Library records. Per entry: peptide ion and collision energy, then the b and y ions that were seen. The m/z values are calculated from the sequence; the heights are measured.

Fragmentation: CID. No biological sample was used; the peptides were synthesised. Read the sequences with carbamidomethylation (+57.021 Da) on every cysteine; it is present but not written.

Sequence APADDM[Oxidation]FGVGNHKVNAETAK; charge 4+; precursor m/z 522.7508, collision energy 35
    147.113(2) y1
    160.102(1) y3²⁺
    169.097(85) b2
    218.150(9) y2
    224.624(15) y4²⁺
    240.134(50) b3
    260.142(33) y5²⁺
    317.164(15) y6²⁺
    319.198(48) y3
    333.186(32) y9³⁺
    355.161(52) b4
    366.698(52) y7²⁺
    371.200(35) y10³⁺
    390.207(226) y11³⁺
    423.230(162) y12³⁺
    430.745(68) y8²⁺
    442.237(259) y13³⁺
    448.240(69) y4
    452.872(22) b13³⁺
    470.188(142) b5
    485.894(106) b14³⁺
    491.260(204) y14³⁺
    499.275(134) y9²⁺
    523.909(7) b15³⁺
    540.272(101) y15³⁺
    547.588(49) b16³⁺
    556.296(104) y10²⁺
    578.614(207) y16³⁺
    584.807(999) y11²⁺
    590.602(49) b17³⁺
    614.756(70) b12²⁺
    616.956(741) y17³⁺
    617.224(741) b6
    624.284(88) b18³⁺
    633.320(124) y6
    634.341(604) y12²⁺
    647.964(59) b19³⁺
    662.852(919) y13²⁺
    672.986(466) y19³⁺
    678.804(122) b13²⁺
    728.338(18) b14²⁺
    732.389(45) y7
    736.386(205) y14²⁺
    764.292(56) b7
    785.359(25) b15²⁺
    820.878(6) b16²⁺
    821.313(177) b8
    860.484(19) y8
    867.417(51) y16²⁺
    885.399(5) b17²⁺
    920.382(12) b9
    924.931(5) y17²⁺
    997.543(4) y9

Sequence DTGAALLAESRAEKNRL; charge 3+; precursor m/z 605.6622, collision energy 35
    201.627(2) y3²⁺
    217.082(25) b2
    274.103(19) b3
    288.203(7) y2
    330.195(3) y5²⁺
    345.140(41) b4
    402.246(11) y3
    416.178(52) b5
    443.764(35) y7²⁺
    487.281(83) y8²⁺
    529.262(71) b6
    530.341(76) y4
    543.283(41) b11²⁺
    551.802(152) y9²⁺
    578.801(63) b12²⁺
    587.320(355) y10²⁺
    642.346(29) b7
    643.862(241) y11²⁺
    659.383(13) y5
    700.404(243) y12²⁺
    707.370(6) b14²⁺
    713.383(26) b8
    730.421(34) y6
    735.923(631) y13²⁺
    764.392(10) b15²⁺
    771.442(73) y14²⁺
    799.952(999) y15²⁺
    842.425(40) b9
    842.442(40) b16²⁺
    850.476(10) y16²⁺
    886.522(3) y7
    929.457(10) b10
    973.554(2) y8
    1102.596(1) y9
    1156.596(1) b12
    1173.633(1) y10
    1285.638(1) b13
    1286.718(1) y11

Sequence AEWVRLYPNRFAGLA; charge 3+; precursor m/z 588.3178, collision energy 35
    201.087(49) b2
    203.139(11) y2
    260.160(11) y3
    321.672(6) b5²⁺
    331.198(10) y4
    378.214(30) b6²⁺
    387.166(30) b3
    423.235(330) y8²⁺
    459.745(392) b7²⁺
    478.266(17) y5
    486.235(24) b4
    504.767(41) y9²⁺
    508.272(53) b8²⁺
    561.309(40) y10²⁺
    565.293(57) b9²⁺
    634.367(20) y6
    639.359(55) y11²⁺
    642.336(26) b5
    643.344(35) b10²⁺
    688.893(118) y12²⁺
    716.878(43) b11²⁺
    748.410(24) y7
    752.396(152) b12²⁺
    755.420(101) b6
    780.907(440) b13²⁺
    781.933(999) y13²⁺
    837.449(687) b14²⁺
    845.463(422) y8
    846.454(242) y14²⁺
    918.483(90) b7
    1008.526(6) y9
    1015.536(4) b8
    1121.610(1) y10
    1129.579(1) b9

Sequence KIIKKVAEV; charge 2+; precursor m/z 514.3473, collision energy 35
    242.186(107) b2
    247.129(25) y2
    306.234(1) b5²⁺
    318.166(25) y3
    337.216(59) y6²⁺
    355.270(110) b3
    391.287(65) b7²⁺
    393.758(47) y7²⁺
    417.234(22) y4
    450.300(437) y8²⁺
    455.808(999) b8²⁺
    483.365(102) b4
    545.329(189) y5
    611.460(68) b5
    673.424(262) y6
    710.529(140) b6
    781.566(160) b7
    786.508(726) y7
    899.592(362) y8
    910.608(23) b8

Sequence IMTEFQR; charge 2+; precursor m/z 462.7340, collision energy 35
    175.119(19) y1
    245.132(261) b2
    290.148(1) y4²⁺
    303.178(21) y2
    340.672(31) y5²⁺
    346.180(36) b3
    406.192(28) y6²⁺
    450.246(62) y3
    475.222(14) b4
    579.289(62) y4
    622.291(8) b5
    680.336(999) y5
    750.349(19) b6
    811.377(57) y6

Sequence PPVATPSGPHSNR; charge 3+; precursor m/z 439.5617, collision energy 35
    145.085(3) y2²⁺
    175.119(24) y1
    195.113(33) b2
    257.130(52) y4²⁺
    289.162(19) y2
    294.181(44) b3
    305.656(147) y5²⁺
    334.167(117) y6²⁺
    365.218(42) b4
    376.194(190) y3
    377.683(57) y7²⁺
    426.210(555) y8²⁺
    466.266(90) b5
    471.246(90) b10²⁺
    476.733(190) y9²⁺
    512.252(586) y10²⁺
    513.253(161) y4
    561.786(357) y11²⁺
    571.783(29) b12²⁺
    610.306(999) y5
    610.313(999) y12²⁺
    650.351(40) b7
    667.327(59) y6
    707.372(72) b8
    754.359(35) y7
    804.425(5) b9
    851.412(257) y8
    941.484(1) b10
    952.460(39) y9
    1023.497(47) y10
    1028.516(1) b11
    1122.565(2) y11

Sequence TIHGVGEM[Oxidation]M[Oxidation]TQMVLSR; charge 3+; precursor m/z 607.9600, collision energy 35
    175.119(36) y1
    188.121(3) y3²⁺
    205.113(3) b4²⁺
    215.139(34) b2
    237.655(12) y4²⁺
    262.151(274) y2
    283.158(1) b6²⁺
    303.176(35) y5²⁺
    352.198(180) b3
    367.205(51) y6²⁺
    375.235(913) y3
    409.219(64) b4
    417.729(92) y7²⁺
    421.197(161) b8²⁺
    474.303(999) y4
    491.246(188) y8²⁺
    494.715(313) b9²⁺
    508.288(304) b5
    545.239(544) b10²⁺
    564.764(264) y9²⁺
    565.309(189) b6
    605.344(49) y5
    629.285(22) y10²⁺
    657.796(219) y11²⁺
    674.788(806) b12²⁺
    694.352(324) b7
    707.330(47) y12²⁺
    724.323(734) b13²⁺
    733.403(768) y6
    735.841(173) y13²⁺
    780.865(466) b14²⁺
    804.371(245) y14²⁺
    824.381(165) b15²⁺
    834.450(379) y7
    841.387(283) b8
    981.486(117) y8
    988.423(101) b9
    1089.470(46) b10
    1128.521(6) y9
    1217.529(36) b11
    1348.569(4) b12
    1447.638(1) b13

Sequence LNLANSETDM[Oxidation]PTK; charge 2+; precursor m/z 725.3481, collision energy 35
    228.134(252) b2
    248.160(18) y2
    341.218(249) b3
    345.213(382) y3
    412.255(192) b4
    419.187(6) y7²⁺
    492.249(290) y4
    519.724(29) y9²⁺
    526.298(164) b5
    555.243(13) y10²⁺
    607.276(157) y5
    611.785(434) y11²⁺
    613.330(54) b6
    668.806(70) y12²⁺
    708.323(679) y6
    742.373(54) b7
    837.366(344) y7
    843.421(26) b8
    924.398(606) y8
    958.448(191) b9
    1038.441(999) y9
    1105.483(231) b10
    1109.478(690) y10
    1202.536(3) b11
    1222.562(313) y11
    1303.583(80) b12
    1336.605(5) y12

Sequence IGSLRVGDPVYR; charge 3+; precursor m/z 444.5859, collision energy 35
    171.113(61) b2
    175.119(3) y1
    219.129(1) y3²⁺
    258.145(14) b3
    264.169(6) b5²⁺
    267.655(169) y4²⁺
    313.703(6) b6²⁺
    325.169(15) y5²⁺
    338.182(49) y2
    342.214(15) b7²⁺
    353.680(6) y6²⁺
    371.229(11) b4
    399.727(112) b8²⁺
    437.251(24) y3
    448.253(1) b9²⁺
    481.264(32) y8²⁺
    497.788(9) b10²⁺
    527.330(8) b5
    534.303(236) y4
    537.806(61) y9²⁺
    581.322(560) y10²⁺
    609.833(999) y11²⁺
    626.398(3) b6
    649.330(9) y5
    683.420(7) b7
    706.352(4) y6
    798.447(40) b8
    805.420(3) y7
    895.500(2) b9
    994.568(1) b10